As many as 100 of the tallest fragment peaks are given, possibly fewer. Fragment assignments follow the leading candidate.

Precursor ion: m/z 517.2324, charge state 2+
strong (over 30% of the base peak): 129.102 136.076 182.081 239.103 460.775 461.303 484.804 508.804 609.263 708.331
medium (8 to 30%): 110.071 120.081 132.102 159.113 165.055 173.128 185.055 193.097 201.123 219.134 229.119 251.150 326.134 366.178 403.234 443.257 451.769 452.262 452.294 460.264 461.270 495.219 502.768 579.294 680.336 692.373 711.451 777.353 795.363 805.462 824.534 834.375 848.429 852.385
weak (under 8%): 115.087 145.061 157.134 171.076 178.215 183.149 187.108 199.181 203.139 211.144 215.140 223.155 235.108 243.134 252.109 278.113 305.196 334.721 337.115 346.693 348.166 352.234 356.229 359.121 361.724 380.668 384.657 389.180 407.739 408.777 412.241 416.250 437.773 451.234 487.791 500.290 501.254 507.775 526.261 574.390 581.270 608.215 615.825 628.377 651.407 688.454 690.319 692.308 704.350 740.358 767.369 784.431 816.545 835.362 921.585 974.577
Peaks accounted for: 182.08 = y1, 239.10 = y2, 326.13 = y3, 251.15 = b2, 366.18 = b3, 495.22 = b4, 609.26 = b5, 708.33 = b6, 795.36 = b7, 852.39 = b8, 348.17 = b3-H2O, 690.32 = b6-H2O, 777.35 = b7-H2O, 389.18 = b7-H2O(2+), 834.38 = b8-H2O, 835.36 = b8-NH3, 223.16 = a2, 581.27 = a5, 680.34 = a6, 767.37 = a7, 359.12 = DEN internal, 110.07 = imm H, 136.08 = imm Y
Leading candidate: HLDENVSGY
Assignment confidence: secure
Molecular formula: C44H64N12O17 | Theoretical neutral mass: 1032.4512 Da | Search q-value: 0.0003 | From protein: Hepatocyte growth factor activator serine protease (HGFAC, Q04756) | Location: 542-550 | Residues whose order the peaks leave open: H1-L2

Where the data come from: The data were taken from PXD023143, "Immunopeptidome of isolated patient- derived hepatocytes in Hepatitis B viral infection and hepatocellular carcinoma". The material is from Homo sapiens. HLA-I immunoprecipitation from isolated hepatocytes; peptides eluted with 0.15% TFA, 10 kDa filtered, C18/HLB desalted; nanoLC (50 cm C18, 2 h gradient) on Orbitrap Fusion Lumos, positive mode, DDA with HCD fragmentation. Recorded for this sample: extract: HLA-I bound peptides (immunoprecipitation). The peptides were measured without protease digestion. Setup: Orbitrap Fusion Lumos, HCD.